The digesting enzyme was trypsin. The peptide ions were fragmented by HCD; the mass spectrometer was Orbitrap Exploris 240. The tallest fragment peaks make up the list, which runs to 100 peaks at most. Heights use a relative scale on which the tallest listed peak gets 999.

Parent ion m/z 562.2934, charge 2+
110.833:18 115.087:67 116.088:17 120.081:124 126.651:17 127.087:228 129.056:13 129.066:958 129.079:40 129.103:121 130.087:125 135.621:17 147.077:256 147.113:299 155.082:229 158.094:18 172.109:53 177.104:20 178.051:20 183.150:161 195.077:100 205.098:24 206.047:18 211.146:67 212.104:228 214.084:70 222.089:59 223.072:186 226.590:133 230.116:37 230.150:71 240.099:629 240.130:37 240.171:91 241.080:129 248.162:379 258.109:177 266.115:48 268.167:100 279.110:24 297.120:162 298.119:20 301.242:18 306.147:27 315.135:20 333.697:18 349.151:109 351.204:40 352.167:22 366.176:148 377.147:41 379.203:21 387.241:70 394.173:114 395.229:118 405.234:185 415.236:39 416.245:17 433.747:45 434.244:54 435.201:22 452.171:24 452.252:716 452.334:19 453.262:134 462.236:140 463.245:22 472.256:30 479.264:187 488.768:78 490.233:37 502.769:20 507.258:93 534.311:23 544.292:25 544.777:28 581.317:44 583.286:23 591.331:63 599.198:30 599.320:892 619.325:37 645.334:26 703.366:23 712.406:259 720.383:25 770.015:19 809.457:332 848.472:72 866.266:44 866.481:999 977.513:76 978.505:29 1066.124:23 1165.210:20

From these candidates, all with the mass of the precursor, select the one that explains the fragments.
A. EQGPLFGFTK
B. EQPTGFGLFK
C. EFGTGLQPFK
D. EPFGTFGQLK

Option: A; peptide: EQGPLFGFTK. b and y ions matched: 12 for A, 4 for B, 1 for C and 1 for D.

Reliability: 0.99
Peaks accounted for:
- immonium F, 120.08
- GP-CO internal, 127.09
- y1-H2O, 129.10
- y1-NH3, 130.09
- y1, 147.11
- GP internal, 155.08
- FG-CO internal, 177.10
- PL-CO internal, 183.15
- FG internal, 205.10
- PL internal, 211.15
- a2, 230.12
- y2-H2O, 230.15
- b2-H2O, 240.10
- b2-NH3, 241.08
- y2, 248.16
- b2, 258.11
- GPL internal, 268.17
- b3-H2O, 297.12
- GFT internal, 306.15
- b3, 315.14
- FGF internal, 352.17
- b4-H2O, 394.17
- y3, 395.23
- y7 2+, 405.23
- GPLF internal, 415.24
- y8 2+, 433.75
- y4-H2O, 434.24
- y4, 452.25
- y9-H2O 2+, 488.77
- b5-H2O, 507.26
- y5-H2O, 581.32
- y5, 599.32
- y6, 712.41
- y7, 809.46
- y8-H2O, 848.47
- y8, 866.48
- y9-NH3, 977.51